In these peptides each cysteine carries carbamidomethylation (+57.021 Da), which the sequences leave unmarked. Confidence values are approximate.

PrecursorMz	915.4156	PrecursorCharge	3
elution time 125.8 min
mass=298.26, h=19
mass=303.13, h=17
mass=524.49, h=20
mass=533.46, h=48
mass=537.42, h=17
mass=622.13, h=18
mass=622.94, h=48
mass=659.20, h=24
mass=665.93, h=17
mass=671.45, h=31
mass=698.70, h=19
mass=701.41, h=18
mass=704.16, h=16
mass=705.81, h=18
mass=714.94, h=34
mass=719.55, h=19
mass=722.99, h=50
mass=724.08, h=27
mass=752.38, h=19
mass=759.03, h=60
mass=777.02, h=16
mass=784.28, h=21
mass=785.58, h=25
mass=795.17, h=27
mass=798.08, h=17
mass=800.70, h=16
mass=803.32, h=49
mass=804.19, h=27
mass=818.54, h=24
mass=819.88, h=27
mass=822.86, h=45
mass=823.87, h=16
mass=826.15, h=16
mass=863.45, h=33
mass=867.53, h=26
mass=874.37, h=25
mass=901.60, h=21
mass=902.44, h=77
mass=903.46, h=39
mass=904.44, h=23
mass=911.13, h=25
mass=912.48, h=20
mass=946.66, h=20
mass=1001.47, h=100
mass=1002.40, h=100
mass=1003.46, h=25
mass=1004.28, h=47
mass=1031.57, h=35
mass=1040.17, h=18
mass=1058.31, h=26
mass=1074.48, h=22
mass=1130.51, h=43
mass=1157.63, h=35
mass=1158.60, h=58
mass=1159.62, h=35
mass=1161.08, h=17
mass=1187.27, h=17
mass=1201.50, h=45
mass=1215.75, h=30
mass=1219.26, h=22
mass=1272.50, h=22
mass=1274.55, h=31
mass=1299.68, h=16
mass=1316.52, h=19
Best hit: TTIPEEEEEEEEAAGVVVEEELFH 90%
Mods: none; Elemental formula: C118H178N26O49; Monoisotopic mass: 2743.2236 Da; Error: +0.5 ppm; Bonds covered: 10 of 23; Protein match: Lamin-B1 (LMNB1, P20700); Protein's organism: Homo sapiens; Measured neutral mass: 2743.225 Da; Peptide ends: one end was not made by the enzyme
Marked peaks:
mass=298.26, h=19, ion=b3-H2O
mass=303.13, h=17, ion=y2
mass=524.49, h=20, ion=none
mass=533.46, h=48, ion=none
mass=537.42, h=17, ion=none
mass=622.13, h=18, ion=none
mass=622.94, h=48, ion=none
mass=659.20, h=24, ion=none
mass=665.93, h=17, ion=none
mass=671.45, h=31, ion=b6
mass=698.70, h=19, ion=none
mass=701.41, h=18, ion=none
mass=704.16, h=16, ion=none
mass=705.81, h=18, ion=none
mass=714.94, h=34, ion=y13^2+
mass=719.55, h=19, ion=none
mass=722.99, h=50, ion=none
mass=724.08, h=27, ion=none
mass=752.38, h=19, ion=none
mass=759.03, h=60, ion=b13^2+
mass=777.02, h=16, ion=none
mass=784.28, h=21, ion=none
mass=785.58, h=25, ion=b14-H2O^2+
mass=795.17, h=27, ion=none
mass=798.08, h=17, ion=none
mass=800.70, h=16, ion=none
mass=803.32, h=49, ion=y6
mass=804.19, h=27, ion=y6 isotope
mass=818.54, h=24, ion=none
mass=819.88, h=27, ion=none
mass=822.86, h=45, ion=b15^2+
mass=823.87, h=16, ion=none
mass=826.15, h=16, ion=none
mass=863.45, h=33, ion=b16-H2O^2+
mass=867.53, h=26, ion=none
mass=874.37, h=25, ion=none
mass=901.60, h=21, ion=none
mass=902.44, h=77, ion=y7
mass=903.46, h=39, ion=y7 isotope
mass=904.44, h=23, ion=none
mass=911.13, h=25, ion=none
mass=912.48, h=20, ion=none
mass=946.66, h=20, ion=none
mass=1001.47, h=100, ion=y8
mass=1002.40, h=100, ion=none
mass=1003.46, h=25, ion=none
mass=1004.28, h=47, ion=none
mass=1031.57, h=35, ion=none
mass=1040.17, h=18, ion=none
mass=1058.31, h=26, ion=none
mass=1074.48, h=22, ion=none
mass=1130.51, h=43, ion=none
mass=1157.63, h=35, ion=y10
mass=1158.60, h=58, ion=none
mass=1159.62, h=35, ion=none
mass=1161.08, h=17, ion=none
mass=1187.27, h=17, ion=none
mass=1201.50, h=45, ion=none
mass=1215.75, h=30, ion=none
mass=1219.26, h=22, ion=none
mass=1272.50, h=22, ion=none
mass=1274.55, h=31, ion=none
mass=1299.68, h=16, ion=y12
mass=1316.52, h=19, ion=b11

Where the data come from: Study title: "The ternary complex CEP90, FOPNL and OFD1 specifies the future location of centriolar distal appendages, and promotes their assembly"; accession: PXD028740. This one is from Homo sapiens. Sample conditions: strain: HEK293 Flp-In T-REx; material: centrosome-nucleus complexes; extract: streptavidin pull-down (BioID). Digest: trypsin. Instrument: Orbitrap Fusion, CID. Fragment tolerance: 0.5 m/z.